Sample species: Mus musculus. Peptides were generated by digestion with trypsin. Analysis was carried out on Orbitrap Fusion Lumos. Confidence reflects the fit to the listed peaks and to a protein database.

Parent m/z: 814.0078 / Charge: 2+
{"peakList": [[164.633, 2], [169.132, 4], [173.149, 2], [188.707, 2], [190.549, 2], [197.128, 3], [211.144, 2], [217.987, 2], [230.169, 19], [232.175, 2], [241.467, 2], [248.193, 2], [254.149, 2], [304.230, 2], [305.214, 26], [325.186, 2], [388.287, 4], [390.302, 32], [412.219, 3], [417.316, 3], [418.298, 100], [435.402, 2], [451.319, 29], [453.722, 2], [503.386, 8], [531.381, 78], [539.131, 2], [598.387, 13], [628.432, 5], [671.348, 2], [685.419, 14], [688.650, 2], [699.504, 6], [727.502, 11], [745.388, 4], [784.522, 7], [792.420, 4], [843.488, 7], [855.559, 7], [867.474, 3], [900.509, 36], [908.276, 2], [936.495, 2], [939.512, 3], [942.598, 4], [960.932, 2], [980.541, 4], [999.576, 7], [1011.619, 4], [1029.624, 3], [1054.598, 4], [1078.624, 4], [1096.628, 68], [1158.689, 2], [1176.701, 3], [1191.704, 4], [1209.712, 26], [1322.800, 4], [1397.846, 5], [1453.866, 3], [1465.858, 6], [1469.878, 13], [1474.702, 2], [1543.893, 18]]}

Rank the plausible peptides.
(tmtpro)-ILPVGASSFK(tmtpro)
Conf.: 0.99
Other candidates: none

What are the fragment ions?
169.13 int. PV-CO, 197.13 int. PV, 211.14 int. LP, 254.15 int. PVG, 305.21 cleaved tag, 325.19 int. PVGA, 390.30 a1, 412.22 int. PVGAS, 418.30 b1, 451.32 y1, 503.39 a2, 531.38 b2, 598.39 y2, 628.43 b3, 685.42 y3, 699.50 a4, 727.50 b4, 784.52 b5, 843.49 y5, 855.56 b6, 900.51 y6, 942.60 b7, 999.58 y7, 1011.62 b8-H2O, 1029.62 b8, 1078.62 y8-H2O, 1096.63 y8, 1158.69 b9-H2O, 1176.70 b9, 1191.70 y9-H2O, 1209.71 y9

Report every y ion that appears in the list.
y1, y2, y3, y5, y6, y7, y8 and y9.

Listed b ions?
b1, b2, b3, b4, b5, b6, b7, b8 and b9.

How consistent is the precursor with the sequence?
Against the calculated m/z of 814.0074, the error is +0.5 ppm.